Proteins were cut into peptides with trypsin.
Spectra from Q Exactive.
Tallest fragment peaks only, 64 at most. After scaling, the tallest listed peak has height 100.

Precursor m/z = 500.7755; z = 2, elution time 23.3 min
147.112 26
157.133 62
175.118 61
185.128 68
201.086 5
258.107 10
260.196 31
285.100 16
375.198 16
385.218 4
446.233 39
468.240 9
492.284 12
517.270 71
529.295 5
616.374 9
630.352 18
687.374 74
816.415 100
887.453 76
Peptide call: IAEGLAAAER
Estimated confidence: 99%
Mods: none; Intensity explained: 84%; Cleavages seen: 8 of 9; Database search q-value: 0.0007
Fragment ions:
| m/z | ion |
|---|---|
| 816.415 | y8+ |
| 887.453 | y9+ |
| 687.374 | y7+ |
| 517.270 | y5+ |
| 185.128 | b2+ |
| 157.133 | a2+ |
| 175.118 | y1+ |
| 446.233 | y4+ |
| 630.352 | y6+ |
| 375.198 | y3+ |
| 258.107 | int(AEG) |
| 201.086 | int(AE) |